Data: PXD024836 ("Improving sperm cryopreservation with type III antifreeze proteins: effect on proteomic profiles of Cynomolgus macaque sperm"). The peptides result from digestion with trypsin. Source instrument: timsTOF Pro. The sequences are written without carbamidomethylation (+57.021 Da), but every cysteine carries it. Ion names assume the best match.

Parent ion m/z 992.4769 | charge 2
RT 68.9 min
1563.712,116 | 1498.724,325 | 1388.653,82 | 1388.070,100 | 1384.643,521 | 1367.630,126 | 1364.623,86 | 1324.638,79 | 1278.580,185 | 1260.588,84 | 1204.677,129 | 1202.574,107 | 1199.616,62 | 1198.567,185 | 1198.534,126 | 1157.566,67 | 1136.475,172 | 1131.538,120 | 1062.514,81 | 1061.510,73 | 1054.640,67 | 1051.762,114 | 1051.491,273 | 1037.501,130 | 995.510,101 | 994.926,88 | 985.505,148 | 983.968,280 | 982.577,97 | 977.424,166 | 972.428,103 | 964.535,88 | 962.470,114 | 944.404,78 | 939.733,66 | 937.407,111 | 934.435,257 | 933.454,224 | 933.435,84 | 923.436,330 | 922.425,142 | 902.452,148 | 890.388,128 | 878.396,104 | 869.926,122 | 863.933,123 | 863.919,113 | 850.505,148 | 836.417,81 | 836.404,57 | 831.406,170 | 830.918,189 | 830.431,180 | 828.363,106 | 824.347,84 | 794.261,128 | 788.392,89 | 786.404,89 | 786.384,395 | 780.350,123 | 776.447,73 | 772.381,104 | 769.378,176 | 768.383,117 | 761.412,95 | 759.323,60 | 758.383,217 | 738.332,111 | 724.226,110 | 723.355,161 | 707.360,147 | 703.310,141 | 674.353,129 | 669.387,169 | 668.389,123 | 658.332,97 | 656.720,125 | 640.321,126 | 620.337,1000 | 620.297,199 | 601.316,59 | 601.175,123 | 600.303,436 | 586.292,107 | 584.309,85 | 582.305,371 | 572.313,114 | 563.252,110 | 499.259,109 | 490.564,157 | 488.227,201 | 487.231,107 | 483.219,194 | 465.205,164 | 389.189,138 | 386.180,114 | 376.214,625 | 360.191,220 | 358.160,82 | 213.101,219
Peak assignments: 376.214 [y_3], 620.337 [y_5], 707.360 [y_6], 836.417 [y_7], 923.436 [y_8], 1051.491 [y_9], 1198.567 [y_10], 1384.643 [y_11], 863.919 [y_14(2+)], 386.180 [b_3], 487.231 [b_4], 600.303 [b_5], 786.384 [b_6], 933.454 [b_7], 1061.510 [b_8], 1364.623 [b_11], 1367.630 [y_11-NH3], 582.305 [b_5-H2O], 768.383 [b_6-H2O], 769.378 [b_6-NH3], 1131.538 [b_9-NH3], 1260.588 [b_10-NH3], 572.313 [a_5], 983.968 [prec-NH3(2+)], 1062.514 [b_8 iso1]
Interpretation: AWQTLWFQSESPFTQK
Conf.: 99%
Modifications: none
Elemental formula: C94H130N22O26
Calculated monoisotopic mass: 1982.9527 Da
Backbone bonds with an ion: 11 of 15
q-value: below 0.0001
Neutral mass: 1982.939 Da
Residues the ladder does not order: A1-W2, P12-F13, T14-K16